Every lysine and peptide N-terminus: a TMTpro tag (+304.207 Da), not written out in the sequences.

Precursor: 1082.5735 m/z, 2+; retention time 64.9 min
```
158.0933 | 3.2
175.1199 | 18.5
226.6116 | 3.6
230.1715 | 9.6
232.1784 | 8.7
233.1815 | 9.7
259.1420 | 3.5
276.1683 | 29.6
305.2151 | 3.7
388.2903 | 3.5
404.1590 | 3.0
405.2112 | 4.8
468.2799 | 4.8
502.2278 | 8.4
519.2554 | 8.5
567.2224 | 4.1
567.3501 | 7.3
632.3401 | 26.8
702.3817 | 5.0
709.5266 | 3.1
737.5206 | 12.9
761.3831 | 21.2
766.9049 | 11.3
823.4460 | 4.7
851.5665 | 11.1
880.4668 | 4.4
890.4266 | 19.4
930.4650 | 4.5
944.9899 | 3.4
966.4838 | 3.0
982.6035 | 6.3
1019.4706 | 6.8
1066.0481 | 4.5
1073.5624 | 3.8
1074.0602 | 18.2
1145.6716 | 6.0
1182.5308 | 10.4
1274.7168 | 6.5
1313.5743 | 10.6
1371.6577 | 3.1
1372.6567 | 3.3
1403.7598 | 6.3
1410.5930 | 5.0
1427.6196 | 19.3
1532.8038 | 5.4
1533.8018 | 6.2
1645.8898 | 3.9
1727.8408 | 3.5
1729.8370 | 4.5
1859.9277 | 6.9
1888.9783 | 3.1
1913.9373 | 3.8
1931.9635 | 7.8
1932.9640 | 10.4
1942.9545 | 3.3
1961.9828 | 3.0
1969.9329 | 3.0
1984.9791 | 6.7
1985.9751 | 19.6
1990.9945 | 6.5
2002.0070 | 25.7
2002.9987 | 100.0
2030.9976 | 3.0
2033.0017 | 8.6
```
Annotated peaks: y1-17 (158.0933), y1 (175.1199), y2-17 (259.1420), y2 (276.1683), cleaved tag (305.2151), y3 (405.2112), y4-17 (502.2278), y4 (519.2554), y5 (632.3401), b6^2+ (702.3817), a1 (709.5266), b1 (737.5206), y6 (761.3831), b7^2+ (766.9049), b8^2+ (823.4460), b2 (851.5665), b9^2+ (880.4668), y7 (890.4266), b10^2+ (944.9899), b3 (982.6035), y8 (1019.4706), prec-18^2+ (1073.5624), prec-17^2+ (1074.0602), b4 (1145.6716), y9 (1182.5308), b5 (1274.7168), y10 (1313.5743), b6 (1403.7598), y11-17 (1410.5930), y11 (1427.6196), b7 (1532.8038), b7 M+1 (1533.8018), b8 (1645.8898), b10 (1888.9783)
Proposed peptide: KNMYEEEINETR
How sure: 99%
Modifications: only the fixed ones
Molecular formula: C80[13C]14H152N20[15N]4O31S
Mass error: +9.1 ppm
Bonds covered: 11 of 11
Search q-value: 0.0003
Protein match: Lamin-B1 (Lmnb1, P14733)
Observed mass: 2163.132 Da

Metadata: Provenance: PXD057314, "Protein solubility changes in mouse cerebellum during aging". The biological material was derived from Mus musculus. Experimental condition: run type: fraction series; material: cerebellum; fraction: 64. Digestion protease: trypsin. Instrument: Orbitrap Exploris 480; fragmentation: HCD.